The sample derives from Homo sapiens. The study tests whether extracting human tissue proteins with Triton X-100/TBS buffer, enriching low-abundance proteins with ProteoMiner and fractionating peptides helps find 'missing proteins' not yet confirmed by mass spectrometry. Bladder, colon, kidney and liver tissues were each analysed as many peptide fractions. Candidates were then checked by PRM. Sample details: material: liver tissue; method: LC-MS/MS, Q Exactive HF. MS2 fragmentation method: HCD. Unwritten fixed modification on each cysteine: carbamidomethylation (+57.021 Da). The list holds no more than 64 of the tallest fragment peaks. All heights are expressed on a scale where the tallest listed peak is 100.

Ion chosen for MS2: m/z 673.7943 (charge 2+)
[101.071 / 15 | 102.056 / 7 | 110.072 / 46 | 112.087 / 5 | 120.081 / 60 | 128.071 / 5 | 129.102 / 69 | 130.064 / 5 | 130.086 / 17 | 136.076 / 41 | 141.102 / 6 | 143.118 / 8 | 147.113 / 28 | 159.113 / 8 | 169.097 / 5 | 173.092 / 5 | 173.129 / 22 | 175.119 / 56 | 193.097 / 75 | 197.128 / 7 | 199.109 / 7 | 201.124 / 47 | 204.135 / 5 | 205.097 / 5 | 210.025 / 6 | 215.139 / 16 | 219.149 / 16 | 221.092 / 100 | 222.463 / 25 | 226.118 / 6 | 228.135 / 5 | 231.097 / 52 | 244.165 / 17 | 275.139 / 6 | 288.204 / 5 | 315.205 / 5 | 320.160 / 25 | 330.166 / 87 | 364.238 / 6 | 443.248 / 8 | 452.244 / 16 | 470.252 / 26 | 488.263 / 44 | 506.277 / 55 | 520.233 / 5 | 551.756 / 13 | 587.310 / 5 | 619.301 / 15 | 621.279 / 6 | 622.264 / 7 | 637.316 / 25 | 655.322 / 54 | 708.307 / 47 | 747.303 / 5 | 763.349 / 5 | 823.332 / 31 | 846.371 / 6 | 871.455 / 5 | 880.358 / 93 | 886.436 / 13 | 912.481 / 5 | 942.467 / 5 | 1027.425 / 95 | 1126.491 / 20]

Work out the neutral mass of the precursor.
It is 1345.574 Da, since (m/z − 1.00728) × 2 gives that value.

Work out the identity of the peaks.
175.12,y1 +R
520.23,y4 +CGQ
621.28,y5 +T
708.31,y6 +S
823.33,y7 +D
880.36,y8 +G
1027.43,y9 +F
1126.49,y10 +V
221.09,b2 +GY
320.16,b3 +V
193.10,a2
205.10,internal FG
101.07,imm. Q
112.09,imm. R-17
120.08,imm. F
136.08,imm. Y

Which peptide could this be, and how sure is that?
#1 GYVFGDSTCGQR	99%